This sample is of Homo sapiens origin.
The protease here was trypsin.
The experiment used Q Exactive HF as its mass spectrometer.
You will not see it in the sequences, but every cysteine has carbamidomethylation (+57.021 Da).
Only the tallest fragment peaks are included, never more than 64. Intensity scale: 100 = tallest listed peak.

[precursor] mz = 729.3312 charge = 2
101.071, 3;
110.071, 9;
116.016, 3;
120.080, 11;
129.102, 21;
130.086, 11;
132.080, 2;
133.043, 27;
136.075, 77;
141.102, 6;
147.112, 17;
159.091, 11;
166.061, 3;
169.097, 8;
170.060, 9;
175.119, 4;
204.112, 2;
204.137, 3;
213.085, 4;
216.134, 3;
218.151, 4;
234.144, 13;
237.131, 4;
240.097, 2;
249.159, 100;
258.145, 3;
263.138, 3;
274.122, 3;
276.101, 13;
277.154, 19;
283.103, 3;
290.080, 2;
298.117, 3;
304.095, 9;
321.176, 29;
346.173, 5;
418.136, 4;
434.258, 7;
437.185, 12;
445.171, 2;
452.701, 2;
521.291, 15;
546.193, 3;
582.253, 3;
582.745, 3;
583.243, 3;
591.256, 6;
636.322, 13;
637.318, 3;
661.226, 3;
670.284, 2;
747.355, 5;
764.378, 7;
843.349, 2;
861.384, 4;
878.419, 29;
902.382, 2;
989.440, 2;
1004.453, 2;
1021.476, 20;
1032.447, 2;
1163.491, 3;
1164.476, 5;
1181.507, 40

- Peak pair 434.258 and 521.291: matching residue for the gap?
  Spacing 87.033 -> serine (S), residue mass 87.032.

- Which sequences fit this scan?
  YICE(me)NQDSISSK (prob. 0.90)

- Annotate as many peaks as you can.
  {"147.112": "y1 +K", "234.144": "y2 +S", "321.176": "y3 +S", "434.258": "y4 +I", "521.291": "y5 +S", "636.322": "y6 +D", "764.378": "y7 +Q", "878.419": "y8 +N", "1021.476": "y9 +E(me)", "1181.507": "y10 +C", "591.256": "y10²⁺", "277.154": "b2 +YI", "437.185": "b3 +C", "129.102": "y1-H2O", "130.086": "y1-NH3", "216.134": "y2-H2O", "747.355": "y7-NH3", "1004.453": "y9-NH3", "1163.491": "y10-H2O", "1164.476": "y10-NH3", "582.253": "y10-H2O²⁺", "582.745": "y10-NH3²⁺", "249.159": "a2", "274.122": "internal-IC", "276.101": "internal-CE(me)-CO", "304.095": "internal-CE(me)", "418.136": "internal-CE(me)N", "546.193": "internal-CE(me)NQ", "101.071": "imm(Q)", "133.043": "imm(C(cam))", "136.075": "imm(Y)", "583.243": "y10-NH3²⁺ isotope"}